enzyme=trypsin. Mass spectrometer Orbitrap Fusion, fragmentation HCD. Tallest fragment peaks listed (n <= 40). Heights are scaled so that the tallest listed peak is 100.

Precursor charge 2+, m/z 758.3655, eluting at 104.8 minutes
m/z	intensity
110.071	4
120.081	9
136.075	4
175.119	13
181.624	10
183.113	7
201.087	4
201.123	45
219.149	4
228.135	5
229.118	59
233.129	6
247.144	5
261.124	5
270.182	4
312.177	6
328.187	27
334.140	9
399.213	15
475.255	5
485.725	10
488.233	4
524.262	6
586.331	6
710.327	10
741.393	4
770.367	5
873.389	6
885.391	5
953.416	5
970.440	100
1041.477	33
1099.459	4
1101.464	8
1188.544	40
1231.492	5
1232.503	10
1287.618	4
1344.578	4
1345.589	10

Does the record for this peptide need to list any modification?
No, there is none to report.

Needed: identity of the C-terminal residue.
Arginine (R).

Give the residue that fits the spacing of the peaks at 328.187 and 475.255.
The residue mass of phenylalanine (F) is 147.068, which matches the gap of 147.068.

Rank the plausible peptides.
DLVFAPYGEYWR
Estimated confidence: 99%

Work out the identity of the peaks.
y(1) = 175.119; y(3) = 524.262; y(5) = 710.327; y(6) = 873.389; y(7) = 970.440; y(7)++ = 485.725; y(8) = 1041.477; y(9) = 1188.544; y(10) = 1287.618; b(2) = 229.118; b(3) = 328.187; b(4) = 475.255; y(7)-NH3 = 953.416; a(2) = 201.123; VF-CO internal = 219.149; PY-CO internal = 233.129; VF internal = 247.144; PY internal = 261.124; F immonium = 120.081; Y immonium = 136.075

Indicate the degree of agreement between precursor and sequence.
The m/z should be 758.3670 in theory, so the error is -2.0 ppm.

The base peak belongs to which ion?
m/z 970.440 = y(7); the last 7 residues (PYGEYWR), charge 1+.

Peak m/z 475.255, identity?
The peak at m/z 475.255 is the ion b(4), which here means the first 4 residues (DLVF), charge 1+.